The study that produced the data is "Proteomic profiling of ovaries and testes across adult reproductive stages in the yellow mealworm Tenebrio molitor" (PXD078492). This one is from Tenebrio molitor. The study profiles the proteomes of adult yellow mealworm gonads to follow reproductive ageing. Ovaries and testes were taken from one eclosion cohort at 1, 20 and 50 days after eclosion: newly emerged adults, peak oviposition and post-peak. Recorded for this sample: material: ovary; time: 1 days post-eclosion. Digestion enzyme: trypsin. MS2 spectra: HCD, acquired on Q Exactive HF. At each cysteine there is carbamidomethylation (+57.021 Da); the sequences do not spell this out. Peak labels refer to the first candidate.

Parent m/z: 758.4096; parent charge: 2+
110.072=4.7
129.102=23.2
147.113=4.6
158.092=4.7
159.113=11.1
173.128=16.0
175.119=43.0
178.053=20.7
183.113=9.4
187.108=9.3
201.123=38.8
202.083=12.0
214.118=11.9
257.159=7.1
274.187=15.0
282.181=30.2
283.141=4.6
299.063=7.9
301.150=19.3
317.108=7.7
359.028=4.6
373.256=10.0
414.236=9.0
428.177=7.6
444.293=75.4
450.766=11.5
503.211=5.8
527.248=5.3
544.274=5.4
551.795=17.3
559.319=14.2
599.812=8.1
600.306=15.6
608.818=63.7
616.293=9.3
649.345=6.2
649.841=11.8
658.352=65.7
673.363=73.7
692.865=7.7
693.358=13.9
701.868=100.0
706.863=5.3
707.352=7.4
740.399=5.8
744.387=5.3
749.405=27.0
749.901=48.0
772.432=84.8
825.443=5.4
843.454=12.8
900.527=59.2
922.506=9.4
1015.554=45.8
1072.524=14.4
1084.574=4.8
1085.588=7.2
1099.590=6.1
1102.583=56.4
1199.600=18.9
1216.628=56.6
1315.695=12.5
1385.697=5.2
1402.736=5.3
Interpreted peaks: {"y1": 175.119, "y2": 274.187, "y3": 373.256, "y4": 444.293, "y5": 559.319, "y6": 673.363, "y7": 772.432, "y8": 900.527, "y8^2+": 450.766, "y9": 1015.554, "y10": 1102.583, "y10^2+": 551.795, "y11": 1216.628, "y11^2+": 608.818, "y12": 1315.695, "y12^2+": 658.352, "y13": 1402.736, "y13^2+": 701.868, "b2": 201.123, "b4": 414.236, "b6": 616.293, "b7": 744.387, "b8": 843.454, "b10": 1072.524, "y1-NH3": 158.092, "y2-NH3": 257.159, "y10-H2O": 1084.574, "y11-NH3": 1199.600, "y11-H2O^2+": 599.812, "y11-NH3^2+": 600.306, "y12-H2O^2+": 649.345, "y12-NH3^2+": 649.841, "y13-NH3": 1385.697, "y13-H2O^2+": 692.865, "y13-NH3^2+": 693.358, "b2-H2O": 183.113, "b3-H2O": 282.181, "b8-H2O": 825.443, "a2": 173.128, "p-H2O^2+": 749.405, "p-NH3^2+": 749.901, "int. SV-CO": 159.113, "int. SV": 187.108, "int. NS": 202.083, "int. VN": 214.118, "int. SVN-H2O": 283.141, "int. SVN": 301.150, "int. NSD": 317.108}
Likeliest peptide: ISVNSDKVNDAVVR
Estimated confidence: near certain, 99%
Elemental formula: C63H110N20O23
Calculated mass: 1514.8053 Da
Precursor mass error: -0.4 ppm
Explained intensity: 90%
Cleavages seen: 13 of 13
Protein match: Uncharacterized protein (GEV33_011200, A0A8J6HC23)
Residues: 1237-1250
Organism: Tenebrio molitor
Residues the ladder does not order: none